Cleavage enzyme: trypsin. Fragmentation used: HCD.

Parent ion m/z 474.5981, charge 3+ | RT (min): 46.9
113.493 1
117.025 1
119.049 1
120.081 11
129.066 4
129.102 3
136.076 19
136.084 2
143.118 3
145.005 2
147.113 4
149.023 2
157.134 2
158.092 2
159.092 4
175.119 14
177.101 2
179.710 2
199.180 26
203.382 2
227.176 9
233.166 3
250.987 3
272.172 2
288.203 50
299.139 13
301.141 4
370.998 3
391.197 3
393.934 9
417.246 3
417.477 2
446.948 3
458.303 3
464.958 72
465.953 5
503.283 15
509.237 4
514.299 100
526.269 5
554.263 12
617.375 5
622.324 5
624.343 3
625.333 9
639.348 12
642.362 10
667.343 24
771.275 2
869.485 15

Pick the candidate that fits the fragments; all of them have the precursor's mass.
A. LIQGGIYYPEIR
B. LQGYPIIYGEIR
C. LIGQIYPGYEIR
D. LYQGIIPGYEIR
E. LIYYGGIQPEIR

E = LIYYGGIQPEIR.

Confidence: firm
Annotation:
mz,ion
175.12,y1 +R
288.20,y2 +I
417.25,y3 +E
514.30,y4 +P
642.36,y5 +Q
869.49,y8 +GGI
227.18,b2 +LI
667.34,b6
158.09,y1-17
624.34,y5-18
625.33,y5-17
199.18,a2
639.35,a6
391.20,int. YGGI
136.08,immonium Y